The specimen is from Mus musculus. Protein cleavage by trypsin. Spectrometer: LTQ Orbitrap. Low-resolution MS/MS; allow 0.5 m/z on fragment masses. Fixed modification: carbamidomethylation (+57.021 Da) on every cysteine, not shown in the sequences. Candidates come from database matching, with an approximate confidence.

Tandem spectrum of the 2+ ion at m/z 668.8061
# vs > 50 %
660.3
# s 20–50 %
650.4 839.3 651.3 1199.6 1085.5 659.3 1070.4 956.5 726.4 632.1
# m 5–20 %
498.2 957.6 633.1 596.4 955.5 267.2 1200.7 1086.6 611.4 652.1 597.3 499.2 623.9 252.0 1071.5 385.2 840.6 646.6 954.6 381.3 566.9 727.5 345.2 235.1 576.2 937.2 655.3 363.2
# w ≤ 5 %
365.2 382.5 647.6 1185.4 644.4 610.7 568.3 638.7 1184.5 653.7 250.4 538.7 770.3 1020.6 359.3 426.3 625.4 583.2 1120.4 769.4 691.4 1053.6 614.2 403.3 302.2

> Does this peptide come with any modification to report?
Yes. Modification list: a heavy SILAC label on K11.

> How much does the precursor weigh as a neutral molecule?
1335.598 Da, calculated as (m/z − 1.00728) × 2.

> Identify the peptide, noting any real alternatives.
HNMDIGTWDNK(+6.02) - 0.99

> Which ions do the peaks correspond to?
b6-H2O (650.4), y7 (839.3), y10 (1199.6), y9 (1085.5), b9 (1070.4), y6 (726.4), b4 (498.2), b8 (955.5), y2 (267.2), y10 M+1 (1200.7), y9 M+1 (1086.6), b5 (611.4), b2 (252.0), b9 M+1 (1071.5), b7^2 (385.2), y6 M+1 (727.5), b2-NH3 (235.1), y4 (568.3), b10 (1184.5), b7 (769.4)

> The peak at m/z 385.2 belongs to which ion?
The signal at m/z 385.2 corresponds to b7^2, namely the first 7 residues (HNMDIGT), charge 2+.